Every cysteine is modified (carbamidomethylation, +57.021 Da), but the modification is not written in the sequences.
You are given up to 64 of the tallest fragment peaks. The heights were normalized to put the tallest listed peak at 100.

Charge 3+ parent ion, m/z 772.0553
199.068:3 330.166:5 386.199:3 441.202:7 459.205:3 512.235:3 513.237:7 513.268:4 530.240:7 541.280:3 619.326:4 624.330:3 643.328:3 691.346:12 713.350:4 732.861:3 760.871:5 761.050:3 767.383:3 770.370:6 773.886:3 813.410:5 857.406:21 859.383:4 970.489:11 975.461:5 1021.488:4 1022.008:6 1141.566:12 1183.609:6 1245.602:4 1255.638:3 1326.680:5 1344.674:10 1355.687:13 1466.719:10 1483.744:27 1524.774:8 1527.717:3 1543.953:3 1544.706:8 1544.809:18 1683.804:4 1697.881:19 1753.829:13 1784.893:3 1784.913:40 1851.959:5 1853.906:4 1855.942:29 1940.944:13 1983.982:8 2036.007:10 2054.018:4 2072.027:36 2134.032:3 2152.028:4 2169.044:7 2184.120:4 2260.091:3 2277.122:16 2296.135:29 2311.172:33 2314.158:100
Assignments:
mz,ion
330.166,b3
441.202,b4-H2O
459.205,b4
512.235,b5-H2O
530.240,b5
691.346,y19 3+
713.350,y6
770.370,y7
813.410,b7-H2O
857.406,y8
970.489,y9
1183.609,y11
1245.602,b11
1344.674,b12
1355.687,y13
1466.719,y14-NH3
1483.744,y14
1544.809,b14
1697.881,y15
1784.913,y16
1855.942,y17
2054.018,y19-H2O
2072.027,y19
2314.158,p
Candidates:
1) ELSEASK[+86.0368]QTANVLSGACGLHR | 85%
Modified residues: hydroxyisobutyrylation on K7; Calculated mass: 2313.1383 Da; Precursor error: +2.5 ppm; Bond coverage: 13 of 20; From protein: Acyl-coenzyme A synthetase ACSM2, mitochondrial (Acsm2, Q8K0L3); Position in protein: 85-105; Protein's organism: Mus musculus; Neutral mass: 2313.144 Da

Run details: Organism(s): Mus musculus. Conditions of this sample: material: kidney. The digest was prepared with trypsin. Mass spectrometer used: timsTOF Pro. The peak lists were processed by MaxQuant, which moves fragments of known charge to their 1+ m/z.